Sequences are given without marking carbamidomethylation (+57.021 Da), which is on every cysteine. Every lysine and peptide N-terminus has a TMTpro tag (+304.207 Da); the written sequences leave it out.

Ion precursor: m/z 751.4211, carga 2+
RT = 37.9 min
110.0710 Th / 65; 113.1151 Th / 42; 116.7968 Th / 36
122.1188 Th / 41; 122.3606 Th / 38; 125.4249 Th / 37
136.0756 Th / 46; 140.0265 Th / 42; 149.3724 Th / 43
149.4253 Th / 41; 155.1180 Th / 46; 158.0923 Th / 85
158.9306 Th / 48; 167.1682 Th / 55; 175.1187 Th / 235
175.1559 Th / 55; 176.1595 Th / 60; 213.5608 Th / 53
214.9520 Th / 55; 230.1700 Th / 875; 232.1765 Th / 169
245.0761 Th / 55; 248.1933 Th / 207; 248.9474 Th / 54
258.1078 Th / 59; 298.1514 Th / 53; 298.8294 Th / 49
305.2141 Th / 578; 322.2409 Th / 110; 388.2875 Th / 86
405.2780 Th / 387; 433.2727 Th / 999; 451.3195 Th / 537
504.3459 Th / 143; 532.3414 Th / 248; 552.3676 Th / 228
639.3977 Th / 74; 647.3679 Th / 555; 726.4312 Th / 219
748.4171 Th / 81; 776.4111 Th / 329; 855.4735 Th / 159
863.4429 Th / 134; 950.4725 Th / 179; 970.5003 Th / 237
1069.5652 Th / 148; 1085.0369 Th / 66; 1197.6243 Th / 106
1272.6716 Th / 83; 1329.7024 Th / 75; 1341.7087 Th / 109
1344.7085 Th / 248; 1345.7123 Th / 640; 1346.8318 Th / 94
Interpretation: QVDESSTK
How sure: secure
Elemental formula: C51[13C]14H110N12[15N]4O23 | Cleavages seen: 7 of 7 | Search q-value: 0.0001 | Source protein: General transcription and DNA repair factor IIH helicase/translocase subunit XPB (Ercc3, P49135) | Neutral mass: 1500.828 Da | Residues the ladder does not order: none
Explained peaks: internal-DE 245.0761 | intact tag 305.2141 | a1+ 405.2780 | b1+ 433.2727 | y1+ 451.3195 | a2+ 504.3459 | b2+ 532.3414 | y2+ 552.3676 | y3+ 639.3977 | b3+ 647.3679 | y4+ 726.4312 | a4+ 748.4171 | b4+ 776.4111 | y5+ 855.4735 | b5+ 863.4429 | b6+ 950.4725 | y6+ 970.5003 | y7+ 1069.5652

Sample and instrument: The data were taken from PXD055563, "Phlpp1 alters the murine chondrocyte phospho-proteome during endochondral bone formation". Organism: Mus musculus. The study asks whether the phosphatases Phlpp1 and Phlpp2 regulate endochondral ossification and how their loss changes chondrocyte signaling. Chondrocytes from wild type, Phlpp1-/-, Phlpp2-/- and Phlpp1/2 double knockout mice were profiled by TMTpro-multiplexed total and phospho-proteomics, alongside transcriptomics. The digestion used trypsin. Spectra were acquired on Orbitrap Fusion Lumos.